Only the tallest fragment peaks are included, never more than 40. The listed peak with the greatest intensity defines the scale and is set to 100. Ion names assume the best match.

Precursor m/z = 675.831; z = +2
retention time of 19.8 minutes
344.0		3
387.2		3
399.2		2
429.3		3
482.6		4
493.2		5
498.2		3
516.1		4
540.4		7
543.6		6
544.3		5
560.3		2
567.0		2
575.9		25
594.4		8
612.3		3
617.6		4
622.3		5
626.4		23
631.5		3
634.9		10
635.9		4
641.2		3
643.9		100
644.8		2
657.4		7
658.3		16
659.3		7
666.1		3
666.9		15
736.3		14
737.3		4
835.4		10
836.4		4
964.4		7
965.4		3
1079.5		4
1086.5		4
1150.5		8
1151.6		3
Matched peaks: [(493.2, "y4"), (622.3, "y5 +E"), (736.3, "y6 +N"), (835.4, "y7 +V"), (964.4, "y8 +E"), (1079.5, "y9 +D"), (540.4, "y9++"), (1150.5, "y10 +A"), (575.9, "y10++"), (626.4, "y11++ +T"), (387.2, "b4"), (516.1, "b5 +E"), (498.2, "b5-H2O"), (666.9, "prec-H2O++"), (737.3, "y6 isotope"), (836.4, "y7 isotope"), (965.4, "y8 isotope"), (1151.6, "y10 isotope")]
Top candidate: VTADEVNEAM(ox)KK
Certainty: high
Elemental formula: C55H95N15O22S; Calculated monoisotopic mass: 1349.6497 Da; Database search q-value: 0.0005; Residues whose order the peaks leave open: A9-K12

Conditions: Proteins were proteolysed with trypsin. Mass spectrometer LTQ Orbitrap Velos, fragmentation CID. Fragment tolerance: 0.5 m/z.